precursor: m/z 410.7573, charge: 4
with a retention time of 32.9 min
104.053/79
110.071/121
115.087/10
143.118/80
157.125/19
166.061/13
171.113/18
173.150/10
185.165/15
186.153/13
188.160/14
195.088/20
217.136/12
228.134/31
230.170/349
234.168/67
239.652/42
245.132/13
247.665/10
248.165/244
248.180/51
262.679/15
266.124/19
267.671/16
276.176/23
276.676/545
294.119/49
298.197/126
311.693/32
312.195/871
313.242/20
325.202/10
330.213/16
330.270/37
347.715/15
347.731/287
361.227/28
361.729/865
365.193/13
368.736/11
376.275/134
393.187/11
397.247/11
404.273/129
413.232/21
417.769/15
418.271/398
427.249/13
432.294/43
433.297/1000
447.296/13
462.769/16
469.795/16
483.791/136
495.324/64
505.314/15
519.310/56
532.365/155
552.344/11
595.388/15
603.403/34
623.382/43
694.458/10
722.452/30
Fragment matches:
376.275 y1
433.297 y2
532.365 y3
603.403 y4
495.324 b2
248.165 b2 2+
552.344 b3
276.676 b3 2+
623.382 b4
312.195 b4 2+
722.452 b5
361.729 b5 2+
418.271 b6 2+
483.791 b7 2+
519.310 b8 2+
239.652 b2-NH3 2+
267.671 b3-H2O 2+
330.270 a1
595.388 a4
694.458 a5
143.118 AV-CO internal
171.113 AV internal
195.088 HG internal
217.136 IM-CO internal
228.134 GAV internal
245.132 IM internal
266.124 HGA internal
365.193 HGAV internal
104.053 immonium M
110.071 immonium H
230.170 tag ion
Suggested sequence: (tmt)-KHGAVIMAAVGK(tmt)
Confidence: fair, 80%
Alternatives: K(tmt)HGAVIMAAVGK(tmt) - speculative, 20%
The doubt is over which residue is modified.
Organism: Oreochromis niloticus
Observed mass: 1639.000 Da

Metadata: The sample was obtained from Oreochromis niloticus niloticus. Experimental condition: fraction: 10. The protease used was trypsin. How were the spectra acquired? On Q Exactive, using HCD.